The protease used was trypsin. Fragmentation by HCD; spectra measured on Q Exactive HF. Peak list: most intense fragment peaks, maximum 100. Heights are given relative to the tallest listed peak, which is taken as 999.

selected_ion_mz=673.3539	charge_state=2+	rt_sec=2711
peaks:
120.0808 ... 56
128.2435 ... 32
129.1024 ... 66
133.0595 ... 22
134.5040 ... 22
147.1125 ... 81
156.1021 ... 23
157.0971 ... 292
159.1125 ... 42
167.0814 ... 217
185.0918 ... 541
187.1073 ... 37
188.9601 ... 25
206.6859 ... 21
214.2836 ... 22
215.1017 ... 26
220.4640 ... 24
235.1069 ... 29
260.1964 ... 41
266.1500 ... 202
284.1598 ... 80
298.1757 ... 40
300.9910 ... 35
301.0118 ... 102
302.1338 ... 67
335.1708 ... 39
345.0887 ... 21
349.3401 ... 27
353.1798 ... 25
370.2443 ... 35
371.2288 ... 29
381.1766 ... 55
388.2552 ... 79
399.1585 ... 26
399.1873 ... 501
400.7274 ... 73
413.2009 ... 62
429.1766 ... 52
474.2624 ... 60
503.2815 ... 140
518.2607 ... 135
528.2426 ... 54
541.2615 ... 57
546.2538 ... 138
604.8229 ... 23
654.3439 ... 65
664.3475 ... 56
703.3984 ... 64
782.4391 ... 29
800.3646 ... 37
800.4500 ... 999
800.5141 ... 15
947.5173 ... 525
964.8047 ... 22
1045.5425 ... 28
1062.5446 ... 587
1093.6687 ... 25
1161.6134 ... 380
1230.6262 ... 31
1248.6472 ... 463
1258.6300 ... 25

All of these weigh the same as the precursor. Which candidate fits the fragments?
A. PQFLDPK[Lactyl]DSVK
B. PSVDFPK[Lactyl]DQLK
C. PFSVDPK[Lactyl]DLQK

Option B: PSVDFPK[Lactyl]DQLK. Ion types: b and y; matched: 2 for A, 16 for B and 8 for C.

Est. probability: 90%
What each peak is: [(800.4500, "y_6"), (1062.5446, "y_8"), (185.0918, "b_2"), (947.5173, "y_7"), (399.1873, "b_4"), (1248.6472, "y_10"), (1161.6134, "y_9"), (157.0971, "a_2"), (167.0814, "b_2-H2O"), (266.1500, "b_3-H2O"), (503.2815, "y_4"), (546.2538, "b_5"), (518.2607, "a_5"), (147.1125, "y_1"), (284.1598, "b_3"), (388.2552, "y_3"), (400.7274, "y_6 2+"), (302.1338, "internal SVD"), (129.1024, "y_1-H2O"), (654.3439, "internal PK[Lactyl]DQL"), (703.3984, "y_5"), (413.2009, "internal PK[Lactyl]D"), (474.2624, "y_7 2+"), (541.2615, "internal PK[Lactyl]DQ"), (120.0808, "Imm-F"), (664.3475, "precursor-H2O 2+"), (381.1766, "b_4-H2O"), (528.2426, "b_5-H2O"), (159.1125, "internal SV-CO"), (260.1964, "y_2"), (298.1757, "internal PK[Lactyl]"), (187.1073, "internal SV"), (370.2443, "y_3-H2O"), (1230.6262, "y_10-H2O"), (371.2288, "y_3-NH3"), (782.4391, "y_6-H2O"), (215.1017, "internal VD")]